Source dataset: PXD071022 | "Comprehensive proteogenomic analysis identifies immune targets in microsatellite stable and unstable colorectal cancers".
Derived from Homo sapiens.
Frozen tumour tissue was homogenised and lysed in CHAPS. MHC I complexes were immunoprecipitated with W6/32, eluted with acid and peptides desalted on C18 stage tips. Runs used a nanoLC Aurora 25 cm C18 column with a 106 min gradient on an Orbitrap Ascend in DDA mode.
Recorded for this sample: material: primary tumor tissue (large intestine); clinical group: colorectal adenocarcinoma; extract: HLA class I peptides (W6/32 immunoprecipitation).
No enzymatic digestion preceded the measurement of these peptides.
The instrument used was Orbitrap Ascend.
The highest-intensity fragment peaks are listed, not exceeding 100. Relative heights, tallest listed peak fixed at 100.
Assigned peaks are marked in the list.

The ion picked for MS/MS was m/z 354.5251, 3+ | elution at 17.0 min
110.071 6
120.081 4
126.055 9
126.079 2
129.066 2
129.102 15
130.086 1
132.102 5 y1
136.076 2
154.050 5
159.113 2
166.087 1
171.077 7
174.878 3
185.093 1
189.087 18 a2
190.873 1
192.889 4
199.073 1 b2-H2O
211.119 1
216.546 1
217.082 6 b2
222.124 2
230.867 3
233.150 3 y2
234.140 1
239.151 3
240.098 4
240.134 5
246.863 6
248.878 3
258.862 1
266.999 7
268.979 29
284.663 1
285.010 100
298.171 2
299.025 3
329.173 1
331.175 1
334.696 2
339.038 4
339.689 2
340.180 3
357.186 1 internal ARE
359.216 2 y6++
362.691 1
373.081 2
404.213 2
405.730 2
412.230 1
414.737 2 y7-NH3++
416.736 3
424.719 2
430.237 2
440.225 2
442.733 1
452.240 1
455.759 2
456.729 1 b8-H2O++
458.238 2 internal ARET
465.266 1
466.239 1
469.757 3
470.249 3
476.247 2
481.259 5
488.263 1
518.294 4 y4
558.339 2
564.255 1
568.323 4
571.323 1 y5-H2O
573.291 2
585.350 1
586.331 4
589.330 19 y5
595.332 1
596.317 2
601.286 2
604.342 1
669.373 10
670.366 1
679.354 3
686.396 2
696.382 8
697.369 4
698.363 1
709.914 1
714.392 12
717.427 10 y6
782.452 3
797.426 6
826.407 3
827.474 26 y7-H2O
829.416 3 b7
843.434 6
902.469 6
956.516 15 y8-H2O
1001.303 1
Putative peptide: SEQKARETL [very strong]
Modified residues: none
Theoretical neutral mass: 1060.5513 Da
Intensity explained: 24%
Bonds covered: 6 of 8
Protein: Glutamine--tRNA ligase (QARS1, P47897)
Position in protein: 16-24
Protein's organism: Homo sapiens
Measured neutral mass: 1060.553 Da
Order taken from the database: S1-E2, R6-E7